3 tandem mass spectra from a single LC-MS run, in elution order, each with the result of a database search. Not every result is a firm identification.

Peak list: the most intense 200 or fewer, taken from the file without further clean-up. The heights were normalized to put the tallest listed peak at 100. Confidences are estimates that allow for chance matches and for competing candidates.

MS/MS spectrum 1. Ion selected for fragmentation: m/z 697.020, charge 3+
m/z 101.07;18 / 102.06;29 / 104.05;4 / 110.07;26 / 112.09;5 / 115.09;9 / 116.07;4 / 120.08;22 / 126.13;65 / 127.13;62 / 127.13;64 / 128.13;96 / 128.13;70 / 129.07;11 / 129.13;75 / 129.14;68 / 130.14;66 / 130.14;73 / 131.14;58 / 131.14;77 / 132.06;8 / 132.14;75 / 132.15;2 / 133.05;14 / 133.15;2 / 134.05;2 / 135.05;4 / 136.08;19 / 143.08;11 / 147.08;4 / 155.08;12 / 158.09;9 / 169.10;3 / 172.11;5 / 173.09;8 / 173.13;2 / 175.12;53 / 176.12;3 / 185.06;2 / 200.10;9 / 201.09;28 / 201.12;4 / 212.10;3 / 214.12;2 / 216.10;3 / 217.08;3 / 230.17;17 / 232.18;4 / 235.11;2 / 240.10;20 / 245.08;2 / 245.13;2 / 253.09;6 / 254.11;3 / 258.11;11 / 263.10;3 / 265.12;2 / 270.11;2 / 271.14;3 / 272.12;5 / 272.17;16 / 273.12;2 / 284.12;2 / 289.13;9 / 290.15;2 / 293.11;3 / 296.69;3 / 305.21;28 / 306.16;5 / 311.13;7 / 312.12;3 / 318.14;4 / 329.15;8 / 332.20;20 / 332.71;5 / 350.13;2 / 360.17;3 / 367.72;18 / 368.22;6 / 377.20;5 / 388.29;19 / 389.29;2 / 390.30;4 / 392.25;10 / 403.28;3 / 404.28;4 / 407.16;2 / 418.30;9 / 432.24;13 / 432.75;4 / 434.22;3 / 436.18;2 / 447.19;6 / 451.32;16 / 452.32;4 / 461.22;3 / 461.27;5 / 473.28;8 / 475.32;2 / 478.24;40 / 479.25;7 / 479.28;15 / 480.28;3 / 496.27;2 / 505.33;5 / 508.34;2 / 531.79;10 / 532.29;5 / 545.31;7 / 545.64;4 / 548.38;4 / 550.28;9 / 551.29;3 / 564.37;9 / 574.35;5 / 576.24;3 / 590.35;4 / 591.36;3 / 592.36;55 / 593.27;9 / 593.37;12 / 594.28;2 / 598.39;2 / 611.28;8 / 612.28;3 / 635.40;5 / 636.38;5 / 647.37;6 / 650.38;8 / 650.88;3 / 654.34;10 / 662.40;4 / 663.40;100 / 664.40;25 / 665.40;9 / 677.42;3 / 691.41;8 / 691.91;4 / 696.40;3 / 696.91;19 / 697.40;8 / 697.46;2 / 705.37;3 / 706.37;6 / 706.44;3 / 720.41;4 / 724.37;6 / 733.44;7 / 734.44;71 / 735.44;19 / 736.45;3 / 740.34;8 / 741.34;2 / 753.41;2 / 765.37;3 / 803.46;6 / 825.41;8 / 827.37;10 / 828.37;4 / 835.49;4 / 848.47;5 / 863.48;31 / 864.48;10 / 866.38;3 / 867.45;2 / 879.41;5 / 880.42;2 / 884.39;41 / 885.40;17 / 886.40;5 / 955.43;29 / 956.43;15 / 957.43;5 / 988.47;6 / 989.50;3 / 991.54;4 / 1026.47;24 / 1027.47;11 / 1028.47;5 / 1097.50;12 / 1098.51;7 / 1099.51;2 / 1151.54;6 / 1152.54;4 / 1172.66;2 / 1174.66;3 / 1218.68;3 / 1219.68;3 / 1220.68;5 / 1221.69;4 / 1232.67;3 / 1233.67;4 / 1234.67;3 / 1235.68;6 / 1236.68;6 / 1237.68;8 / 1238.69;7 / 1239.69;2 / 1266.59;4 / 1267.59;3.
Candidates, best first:
1. (+304.21)-SSLAAEQAAAGSFDTAMR with an M+1 precursor (0.99)
Molecular formula: C81[13C]7H143N23[15N]2O31S | Observed mass: 2088.038 Da (M+1 peak)
Fragment annotation: Q immonium = 101.07 | E immonium = 102.06 | M immonium = 104.05 | R-NH3 immonium = 112.09 | internal AA-CO = 115.09 | F immonium = 120.08 | reporter ion = 126.13 | reporter ion = 127.13 | reporter ion = 127.13 | reporter ion = 128.13 | reporter ion = 128.13 | internal AG = 129.07 | reporter ion = 129.13 | reporter ion = 129.14 | reporter ion = 130.14 | reporter ion = 130.14 | reporter ion = 131.14 | reporter ion = 131.14 | reporter ion = 132.14 | reporter ion = 132.15 | reporter ion = 133.15 | internal AA = 143.08 | internal TA-H2O = 155.08 | y1-NH3 = 158.09 | internal QA-CO = 172.11 | internal TA = 173.09 | internal SL-CO = 173.13 | y1 = 175.12 | y1 M+1 = 176.12 | internal QA = 200.10 | internal AE = 201.09 | internal SL = 201.12 | internal AAA = 214.12 | internal AGS = 216.10 | internal DT = 217.08 | internal SF = 235.11 | internal EQ-H2O = 240.10 | internal AAE-H2O = 254.11 | internal EQ = 258.11 | internal FD = 263.10 | internal QAA = 271.14 | internal AAE = 272.12 | y2-NH3 = 289.13 | tag ion = 305.21 | y2 = 306.16 | internal AEQ-H2O = 311.13 | internal AEQ = 329.15 | internal SFD = 350.13 | y3-NH3 = 360.17 | y3 = 377.20 | b1 = 392.25 | internal GSFD = 407.16 | y4-NH3 = 461.22 | b2-H2O = 461.27 | y4 = 478.24 | y4 M+1 = 479.25 | b2 = 479.28 | b2 M+1 = 480.28 | a3 = 564.37 | b3-H2O = 574.35 | y5-NH3 = 576.24 | b3 = 592.36 | y5 = 593.27 | b3 M+1 = 593.37 | y5 M+1 = 594.28 | a4 = 635.40 | b4 = 663.40 | b4 M+1 = 664.40 | a5 = 706.44 | b5 = 734.44 | b5 M+1 = 735.44 | b5 M+2 = 736.45 | y6 = 740.34 | y6 M+1 = 741.34 | y7 = 827.37 | y7 M+1 = 828.37 | a6 = 835.49 | b6 = 863.48 | b6 M+1 = 864.48 | y8-H2O = 866.38 | y8 = 884.39 | y8 M+1 = 885.40 | y8 M+2 = 886.40 | y9 = 955.43 | y9 M+1 = 956.43 | y9 M+2 = 957.43 | b7 = 991.54 | y10 = 1026.47 | y10 M+1 = 1027.47 | y10 M+2 = 1028.47 | y11 = 1097.50 | y11 M+1 = 1098.51 | y11 M+2 = 1099.51

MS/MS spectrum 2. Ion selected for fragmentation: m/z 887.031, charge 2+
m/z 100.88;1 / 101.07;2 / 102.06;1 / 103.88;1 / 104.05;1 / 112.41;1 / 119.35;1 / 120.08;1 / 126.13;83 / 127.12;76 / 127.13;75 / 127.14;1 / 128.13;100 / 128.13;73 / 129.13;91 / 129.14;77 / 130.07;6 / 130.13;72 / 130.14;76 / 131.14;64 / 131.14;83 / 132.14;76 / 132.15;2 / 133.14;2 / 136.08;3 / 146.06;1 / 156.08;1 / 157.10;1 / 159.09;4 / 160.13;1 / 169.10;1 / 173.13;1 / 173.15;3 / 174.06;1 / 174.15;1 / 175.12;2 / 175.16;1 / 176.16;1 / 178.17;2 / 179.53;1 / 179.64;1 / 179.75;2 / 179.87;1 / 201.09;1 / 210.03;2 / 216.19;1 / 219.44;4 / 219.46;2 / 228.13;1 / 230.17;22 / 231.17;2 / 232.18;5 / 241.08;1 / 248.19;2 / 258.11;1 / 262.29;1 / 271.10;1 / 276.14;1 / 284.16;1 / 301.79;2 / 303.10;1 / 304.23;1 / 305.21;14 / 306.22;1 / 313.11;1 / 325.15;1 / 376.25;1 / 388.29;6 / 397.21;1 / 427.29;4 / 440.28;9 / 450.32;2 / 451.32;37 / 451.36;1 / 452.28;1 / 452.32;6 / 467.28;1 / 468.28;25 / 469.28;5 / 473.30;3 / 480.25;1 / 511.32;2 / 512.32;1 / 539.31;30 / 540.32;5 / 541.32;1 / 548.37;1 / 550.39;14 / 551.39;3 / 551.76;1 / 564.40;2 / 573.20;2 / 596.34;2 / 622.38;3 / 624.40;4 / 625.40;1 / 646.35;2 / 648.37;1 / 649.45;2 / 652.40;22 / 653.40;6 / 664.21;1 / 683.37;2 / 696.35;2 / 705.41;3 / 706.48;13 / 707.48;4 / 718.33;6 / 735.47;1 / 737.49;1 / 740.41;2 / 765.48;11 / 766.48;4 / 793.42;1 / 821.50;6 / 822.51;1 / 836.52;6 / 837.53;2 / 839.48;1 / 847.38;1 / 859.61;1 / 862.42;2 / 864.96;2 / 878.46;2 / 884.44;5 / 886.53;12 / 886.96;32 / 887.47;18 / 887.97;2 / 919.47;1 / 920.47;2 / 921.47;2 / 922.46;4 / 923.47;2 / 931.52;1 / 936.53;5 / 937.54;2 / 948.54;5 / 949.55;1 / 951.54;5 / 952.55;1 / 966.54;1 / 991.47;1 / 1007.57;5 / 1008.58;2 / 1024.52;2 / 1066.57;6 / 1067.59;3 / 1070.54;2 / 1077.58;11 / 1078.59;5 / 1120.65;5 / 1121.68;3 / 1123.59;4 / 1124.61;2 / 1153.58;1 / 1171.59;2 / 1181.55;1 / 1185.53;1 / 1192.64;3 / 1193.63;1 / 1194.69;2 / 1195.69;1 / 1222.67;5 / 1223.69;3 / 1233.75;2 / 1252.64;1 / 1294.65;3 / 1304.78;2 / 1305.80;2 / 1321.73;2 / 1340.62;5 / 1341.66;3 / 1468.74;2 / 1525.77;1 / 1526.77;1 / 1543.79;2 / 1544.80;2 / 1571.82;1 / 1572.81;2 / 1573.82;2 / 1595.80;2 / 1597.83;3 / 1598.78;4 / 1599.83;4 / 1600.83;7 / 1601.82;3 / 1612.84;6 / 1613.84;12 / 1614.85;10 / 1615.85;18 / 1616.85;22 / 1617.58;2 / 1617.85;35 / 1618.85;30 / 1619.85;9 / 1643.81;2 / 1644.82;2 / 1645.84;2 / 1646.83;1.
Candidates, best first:
1. (+304.21)-YAILADDGVVK(+304.21) with an M+1 precursor (0.99)
Molecular formula: C69[13C]14H136N14[15N]4O23 | Organism: Arabidopsis thaliana | Observed mass: 1772.047 Da (M+1 peak)
Fragment annotation: reporter ion = 126.13 | reporter ion = 127.12 | reporter ion = 127.13 | reporter ion = 127.14 | reporter ion = 128.13 | reporter ion = 128.13 | reporter ion = 129.13 | reporter ion = 129.14 | reporter ion = 130.13 | reporter ion = 130.14 | reporter ion = 131.14 | reporter ion = 131.14 | reporter ion = 132.14 | reporter ion = 132.15 | reporter ion = 133.14 | Y immonium = 136.08 | internal GV = 157.10 | tag ion = 305.21 | tag ion M+1 = 306.22 | a1 = 440.28 | y1 = 451.32 | y1 M+1 = 452.32 | b1 = 468.28 | b1 M+1 = 469.28 | a2 = 511.32 | a2 M+1 = 512.32 | b2 = 539.31 | b2 M+1 = 540.32 | b2 M+2 = 541.32 | y2 = 550.39 | y2 M+1 = 551.39 | a3 = 624.40 | a3 M+1 = 625.40 | y3 = 649.45 | b3 = 652.40 | b3 M+1 = 653.40 | y4 = 706.48 | y4 M+1 = 707.48 | a4 = 737.49 | b4 = 765.48 | b4 M+1 = 766.48 | y5 = 821.50 | y5 M+1 = 822.51 | b5 = 836.52 | b5 M+1 = 837.53 | y6 = 936.53 | y6 M+1 = 937.54 | b6 = 951.54 | b6 M+1 = 952.55 | y7 = 1007.57 | y7 M+1 = 1008.58 | b7 = 1066.57 | y8 = 1120.65 | b8 = 1123.59 | b9 = 1222.67 | y10 = 1304.78 | b10 = 1321.73

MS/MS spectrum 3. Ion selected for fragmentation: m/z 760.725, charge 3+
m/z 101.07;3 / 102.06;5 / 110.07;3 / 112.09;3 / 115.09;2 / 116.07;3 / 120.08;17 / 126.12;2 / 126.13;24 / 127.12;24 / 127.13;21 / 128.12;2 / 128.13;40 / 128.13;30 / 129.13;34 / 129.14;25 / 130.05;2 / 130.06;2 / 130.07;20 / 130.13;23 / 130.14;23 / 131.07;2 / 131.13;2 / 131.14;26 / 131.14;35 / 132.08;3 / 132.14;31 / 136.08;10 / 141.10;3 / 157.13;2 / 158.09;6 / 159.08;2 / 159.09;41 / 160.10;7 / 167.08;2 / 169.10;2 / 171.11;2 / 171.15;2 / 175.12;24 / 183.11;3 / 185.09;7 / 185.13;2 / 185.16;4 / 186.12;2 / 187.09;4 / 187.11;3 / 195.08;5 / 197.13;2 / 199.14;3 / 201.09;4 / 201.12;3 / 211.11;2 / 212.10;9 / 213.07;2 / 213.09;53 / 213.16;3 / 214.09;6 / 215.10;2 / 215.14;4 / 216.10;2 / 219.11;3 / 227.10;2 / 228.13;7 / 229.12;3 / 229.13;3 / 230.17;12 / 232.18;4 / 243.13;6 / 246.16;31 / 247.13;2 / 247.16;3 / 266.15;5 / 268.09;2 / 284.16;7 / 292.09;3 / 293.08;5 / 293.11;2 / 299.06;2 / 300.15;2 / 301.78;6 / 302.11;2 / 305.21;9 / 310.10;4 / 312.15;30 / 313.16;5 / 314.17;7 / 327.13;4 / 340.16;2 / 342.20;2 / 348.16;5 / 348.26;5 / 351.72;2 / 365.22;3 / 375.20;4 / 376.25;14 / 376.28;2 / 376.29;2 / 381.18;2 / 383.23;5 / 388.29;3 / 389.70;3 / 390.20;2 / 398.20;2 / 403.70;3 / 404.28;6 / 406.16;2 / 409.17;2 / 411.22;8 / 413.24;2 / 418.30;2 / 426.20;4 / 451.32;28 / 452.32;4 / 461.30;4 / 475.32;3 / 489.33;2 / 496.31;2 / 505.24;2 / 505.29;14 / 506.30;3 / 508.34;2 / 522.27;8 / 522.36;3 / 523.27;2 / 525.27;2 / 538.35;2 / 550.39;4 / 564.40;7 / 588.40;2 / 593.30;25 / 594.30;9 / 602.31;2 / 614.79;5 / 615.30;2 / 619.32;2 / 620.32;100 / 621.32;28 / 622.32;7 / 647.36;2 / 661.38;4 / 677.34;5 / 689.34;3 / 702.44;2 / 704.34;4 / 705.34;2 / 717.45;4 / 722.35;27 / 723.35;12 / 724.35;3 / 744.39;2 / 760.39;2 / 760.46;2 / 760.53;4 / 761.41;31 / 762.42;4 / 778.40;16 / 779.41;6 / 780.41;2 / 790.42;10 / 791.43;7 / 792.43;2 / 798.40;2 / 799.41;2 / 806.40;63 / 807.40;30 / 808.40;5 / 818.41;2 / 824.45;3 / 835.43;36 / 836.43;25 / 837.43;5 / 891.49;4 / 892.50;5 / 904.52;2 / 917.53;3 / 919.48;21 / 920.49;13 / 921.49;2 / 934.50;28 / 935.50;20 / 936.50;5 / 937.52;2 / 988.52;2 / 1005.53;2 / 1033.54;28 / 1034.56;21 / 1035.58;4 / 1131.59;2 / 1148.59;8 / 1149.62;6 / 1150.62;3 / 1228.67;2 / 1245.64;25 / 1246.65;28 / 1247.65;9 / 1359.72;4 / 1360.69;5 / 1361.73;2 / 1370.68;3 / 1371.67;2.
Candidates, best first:
1. (+304.21)-AEDWLN(+0.98)PDVVLEAFEAR with an M+1 precursor (0.75)
2. (+304.21)-AEDWLNPDVVLEAFEAR with an M+2 precursor (0.15)
Deamidation and a 13C precursor both add about 1 Da.
Observed mass: 2279.153 Da (M+1 peak)
Fragment annotation for the first candidate: E immonium = 102.06 | R-NH3 immonium = 112.09 | F immonium = 120.08 | reporter ion = 126.12 | reporter ion = 126.13 | reporter ion = 127.12 | reporter ion = 127.13 | reporter ion = 128.12 | reporter ion = 128.13 | reporter ion = 128.13 | reporter ion = 129.13 | reporter ion = 129.14 | reporter ion = 130.13 | reporter ion = 130.14 | reporter ion = 131.13 | reporter ion = 131.14 | reporter ion = 131.14 | reporter ion = 132.14 | y1-NH3 = 158.09 | W immonium = 159.09 | W immonium M+1 = 160.10 | internal VV-CO = 171.15 | y1 = 175.12 | internal N(+0.98)P-CO = 185.09 | internal VL-CO = 185.16 | internal DV-CO = 187.11 | internal VV = 199.14 | internal EA = 201.09 | internal LN(+0.98)-CO = 201.12 | internal N(+0.98)P = 213.09 | internal VL = 213.16 | internal N(+0.98)P M+1 = 214.09 | internal DV = 215.10 | internal LE-CO = 215.14 | internal AF = 219.11 | internal LN(+0.98) = 229.12 | y2-NH3 = 229.13 | internal LE = 243.13 | y2 = 246.16 | y2 M+1 = 247.16 | internal DW = 302.11 | tag ion = 305.21 | internal PDV = 312.15 | internal PDV M+1 = 313.16 | internal DVV = 314.17 | internal VLE = 342.20 | internal EAF = 348.16 | a1 = 348.26 | y3 = 375.20 | b1 = 376.25 | internal PDVV = 411.22 | internal VLEA = 413.24 | y4-NH3 = 505.24 | b2 = 505.29 | b2 M+1 = 506.30 | y4 = 522.27 | y4 M+1 = 523.27 | y5 = 593.30 | y5 M+1 = 594.30 | b3-H2O = 602.31 | b3 = 620.32 | b3 M+1 = 621.32 | b3 M+2 = 622.32 | y6-H2O = 704.34 | y6-H2O M+1 = 705.34 | y6 = 722.35 | y6 M+1 = 723.35 | y6 M+2 = 724.35 | precursor+++ = 760.39 | a4 = 778.40 | a4 M+1 = 779.41 | a4 M+2 = 780.41 | b4 = 806.40 | b4 M+1 = 807.40 | b4 M+2 = 808.40 | y7-NH3 = 818.41 | y7 = 835.43 | y7 M+1 = 836.43 | y7 M+2 = 837.43 | a5 = 891.49 | a5 M+1 = 892.50 | b5 = 919.48 | b5 M+1 = 920.49 | b5 M+2 = 921.49 | y8 = 934.50 | y8 M+1 = 935.50 | y8 M+2 = 936.50 | y10 = 1148.59 | y11 = 1245.64 | y11 M+1 = 1246.65 | y11 M+2 = 1247.65

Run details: The sample derives from Arabidopsis thaliana. Peptides were produced with trypsin as the protease. The instrument was Q Exactive HF, and the fragmentation method was HCD.